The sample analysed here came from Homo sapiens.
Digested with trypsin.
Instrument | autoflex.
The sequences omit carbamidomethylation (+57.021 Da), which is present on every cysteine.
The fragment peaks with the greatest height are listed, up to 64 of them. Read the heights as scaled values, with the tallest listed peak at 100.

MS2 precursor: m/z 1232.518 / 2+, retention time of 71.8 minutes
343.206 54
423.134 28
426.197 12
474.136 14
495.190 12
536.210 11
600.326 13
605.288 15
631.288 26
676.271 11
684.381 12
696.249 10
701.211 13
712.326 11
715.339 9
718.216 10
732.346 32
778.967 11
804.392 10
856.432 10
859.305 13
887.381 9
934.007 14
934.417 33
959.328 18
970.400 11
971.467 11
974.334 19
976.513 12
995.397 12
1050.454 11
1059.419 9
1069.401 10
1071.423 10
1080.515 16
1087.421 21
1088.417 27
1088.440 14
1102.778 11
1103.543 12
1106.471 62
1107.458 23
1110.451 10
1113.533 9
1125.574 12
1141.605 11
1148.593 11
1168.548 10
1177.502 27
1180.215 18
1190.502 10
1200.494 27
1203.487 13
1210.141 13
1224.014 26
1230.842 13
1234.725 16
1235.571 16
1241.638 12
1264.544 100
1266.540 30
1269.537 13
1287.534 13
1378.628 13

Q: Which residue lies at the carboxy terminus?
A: R, arginine.

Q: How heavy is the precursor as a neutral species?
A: The m/z less the proton mass (1.00728), all multiplied by 2, is 2463.021 Da.

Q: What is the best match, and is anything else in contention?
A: ICDFCYDLLSAGDMATCQPAR
Est. probability: 99%

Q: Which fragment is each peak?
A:
343.206 y3
423.134 internal CDF
536.210 b4
631.288 y5
696.249 b5
732.346 y6
859.305 b6
934.417 y8
974.334 b7
1059.419 a8
1069.401 b8-H2O
1087.421 b8
1088.417 b8+i
1088.440 y10-H2O
1106.471 y10
1177.502 y11
1200.494 b9
1224.014 parent-NH3^2
1264.544 y12
1269.537 b10-H2O
1287.534 b10

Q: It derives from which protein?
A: Pleckstrin homology domain-containing family F member 2 (PLEKHF2, Q9H8W4), residues 203 to 223.

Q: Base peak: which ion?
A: The signal at m/z 1264.544 corresponds to y12, namely the last 12 residues (SAGDMATCQPAR), charge 1+.

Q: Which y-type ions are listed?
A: y3, y5, y6, y8, y10, y11 and y12.

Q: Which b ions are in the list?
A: b4, b5, b6, b7, b8, b9 and b10.